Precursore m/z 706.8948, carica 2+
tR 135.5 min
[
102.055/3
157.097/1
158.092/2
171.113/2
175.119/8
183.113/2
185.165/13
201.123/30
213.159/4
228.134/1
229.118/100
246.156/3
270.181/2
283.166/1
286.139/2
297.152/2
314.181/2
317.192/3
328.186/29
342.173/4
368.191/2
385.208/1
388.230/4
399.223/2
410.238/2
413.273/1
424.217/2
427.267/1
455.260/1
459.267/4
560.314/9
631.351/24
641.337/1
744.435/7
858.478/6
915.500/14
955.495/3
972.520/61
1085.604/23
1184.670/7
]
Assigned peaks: {"Imm-E": 102.055, "y1-17": 158.092, "int. IG": 171.113, "y1": 175.119, "int. VI-28": 185.165, "a2": 201.123, "int. VI": 213.159, "int. NI": 228.134, "b2": 229.118, "y2": 246.156, "int. VIG": 270.181, "y3": 317.192, "b3": 328.186, "y4": 388.230, "int. EVIG": 399.223, "y5": 459.267, "y6": 560.314, "y7": 631.351, "y8": 744.435, "y9": 858.478, "y10": 915.500, "y11-17": 955.495, "y11": 972.520, "y12": 1085.604, "y13": 1184.670}
Top candidate: VEVIGGNIATAAAAR (99%)
Molecular formula: C60H105N19O20; Mass error: -2.3 ppm; Explained intensity: 93%; Bonds covered: 13 of 14; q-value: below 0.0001; Precursor neutral mass: 1411.775 Da; Residues the ladder does not order: V1-E2

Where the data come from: This sample is of Bordetella bronchiseptica origin. The proteins had been digested by trypsin. The experiment used Q Exactive as its mass spectrometer.